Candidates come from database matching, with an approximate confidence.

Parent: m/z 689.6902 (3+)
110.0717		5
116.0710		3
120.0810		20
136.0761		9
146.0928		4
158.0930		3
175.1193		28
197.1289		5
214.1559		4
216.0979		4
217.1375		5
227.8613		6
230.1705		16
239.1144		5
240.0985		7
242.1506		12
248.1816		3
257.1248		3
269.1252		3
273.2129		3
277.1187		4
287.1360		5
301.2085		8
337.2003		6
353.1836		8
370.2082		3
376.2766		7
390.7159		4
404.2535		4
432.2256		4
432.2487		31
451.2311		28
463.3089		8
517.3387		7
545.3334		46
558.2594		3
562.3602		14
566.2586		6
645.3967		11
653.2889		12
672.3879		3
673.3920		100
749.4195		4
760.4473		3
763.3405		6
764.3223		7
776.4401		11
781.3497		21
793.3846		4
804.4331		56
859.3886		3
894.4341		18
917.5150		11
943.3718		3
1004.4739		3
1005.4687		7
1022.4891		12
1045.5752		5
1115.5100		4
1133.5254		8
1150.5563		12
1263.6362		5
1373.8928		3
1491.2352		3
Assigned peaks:
y_1 +R 175.12
y_3 +FE 451.23
y_4 +D 566.26
y_5 +S 653.29
y_6 +Q 781.35
y_7 +L 894.43
y_8 +Q 1022.49
y_9 +Q 1150.56
y_10 +I 1263.64
b_1 +(+229.16)-A 301.21
b_2 +M 432.25
b_3 +L 545.33
b_4 +Q 673.39
b_5 +M 804.43
b_6 +I 917.52
b_7 +Q 1045.58
y_1-NH3 158.09
y_2-NH3 287.14
y_6-H2O 763.34
y_6-NH3 764.32
y_8-H2O 1004.47
y_8-NH3 1005.47
y_9-NH3 1133.53
a_1 273.21
a_2 404.25
a_3 517.34
a_4 645.40
a_5 776.44
int(LQ-CO) 214.16
int(QS) 216.10
int(LQ) 242.15
int(QQ) 257.12
int(FE) 277.12
int(IQQ) 370.21
Imm-F 120.08
cleaved tag 230.17
Assignment: (+229.16)-AMLQMIQQLQSDFER, probability 0.99
Monoisotopic mass: 2066.0492 Da; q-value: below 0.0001; From protein: Dynamin (shi, P27619); Protein's organism: Drosophila melanogaster; Stretches of unproven order: F13-E14

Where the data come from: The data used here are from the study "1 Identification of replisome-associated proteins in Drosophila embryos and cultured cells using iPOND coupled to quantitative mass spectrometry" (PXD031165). The sample was prepared from Drosophila melanogaster. Recorded for this sample: extract: iPOND streptavidin pull-down of EdU-labelled nascent chromatin; multiplexed conditions: EdU pulse and thymidine chase replicates. The peptides result from digestion with trypsin. Fragmentation technique: HCD.